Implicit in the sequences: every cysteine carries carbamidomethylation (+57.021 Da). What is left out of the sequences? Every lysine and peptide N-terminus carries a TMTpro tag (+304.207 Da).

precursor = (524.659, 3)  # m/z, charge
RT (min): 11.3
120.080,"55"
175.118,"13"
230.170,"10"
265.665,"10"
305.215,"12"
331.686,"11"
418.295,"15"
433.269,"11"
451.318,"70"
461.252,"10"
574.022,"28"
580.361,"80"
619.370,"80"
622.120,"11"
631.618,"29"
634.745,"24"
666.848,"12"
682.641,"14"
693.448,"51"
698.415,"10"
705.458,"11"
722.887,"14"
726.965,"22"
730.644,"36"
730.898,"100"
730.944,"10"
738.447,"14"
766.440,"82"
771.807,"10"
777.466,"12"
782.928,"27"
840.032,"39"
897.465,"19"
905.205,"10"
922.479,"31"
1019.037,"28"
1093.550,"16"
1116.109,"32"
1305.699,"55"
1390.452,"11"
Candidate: ISNFLLEK
Certainty: 99%
Alternative assignments: n/a
Modified residues: only the fixed ones; Theoretical neutral mass: 1570.9580 Da; Matched intensity: 40%; Bonds covered: 6 of 7; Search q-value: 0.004
Fragment matches:
120.08 → imm F
305.22 → cleaved tag
418.30 → b1
451.32 → y1
580.36 → y2
619.37 → b3
693.45 → y3
738.45 → a4
766.44 → b4

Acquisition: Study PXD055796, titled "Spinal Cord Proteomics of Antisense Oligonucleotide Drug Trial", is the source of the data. Organism of origin: Homo sapiens. Sample details: run type: fraction series; material: spinal cord tissue; extract: high-pH reversed-phase peptide fraction; fraction: 28. Proteins were cut into peptides with trypsin. Spectra from Orbitrap Astral, fragmentation method HCD.